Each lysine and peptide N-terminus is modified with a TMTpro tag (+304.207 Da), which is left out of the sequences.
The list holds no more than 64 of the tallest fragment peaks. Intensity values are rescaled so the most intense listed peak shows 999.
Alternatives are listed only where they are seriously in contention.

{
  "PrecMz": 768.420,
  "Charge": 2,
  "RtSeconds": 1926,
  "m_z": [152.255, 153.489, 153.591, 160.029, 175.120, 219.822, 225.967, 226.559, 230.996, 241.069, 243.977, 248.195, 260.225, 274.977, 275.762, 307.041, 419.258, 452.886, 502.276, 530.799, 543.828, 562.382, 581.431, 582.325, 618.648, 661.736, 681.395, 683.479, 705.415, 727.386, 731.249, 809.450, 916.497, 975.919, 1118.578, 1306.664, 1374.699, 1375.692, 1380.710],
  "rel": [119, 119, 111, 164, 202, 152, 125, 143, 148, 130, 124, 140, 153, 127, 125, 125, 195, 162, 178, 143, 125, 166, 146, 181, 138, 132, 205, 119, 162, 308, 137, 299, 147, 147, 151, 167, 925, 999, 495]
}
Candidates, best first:
- NYVQPQAQQR, probability 0.99
Modifications: only the fixed ones
Intensity explained: 20%
Bonds covered: 6 of 9
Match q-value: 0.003
Protein's organism: Mus musculus
Neutral mass: 1534.825 Da
Ions assigned: {"y1": 175.120, "b1": 419.258, "y4": 502.276, "b2": 582.325, "b3": 681.395, "y6": 727.386, "b4": 809.450}

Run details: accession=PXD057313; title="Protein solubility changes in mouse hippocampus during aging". Organism: Mus musculus. Hippocampal tissue fractions run on short gels, in-gel trypsin digestion, TMT18-plex labelling, pooled, basic pH RP fractionation, nano C18 90 min gradient LC-MS/MS on Orbitrap Exploris 480, data-dependent HCD. Conditions of this sample: run type: fraction series; material: hippocampus; fraction: 34. Proteins were subjected to digestion with trypsin. The measurements used Orbitrap Exploris 480 as the mass spectrometer and HCD for fragmentation.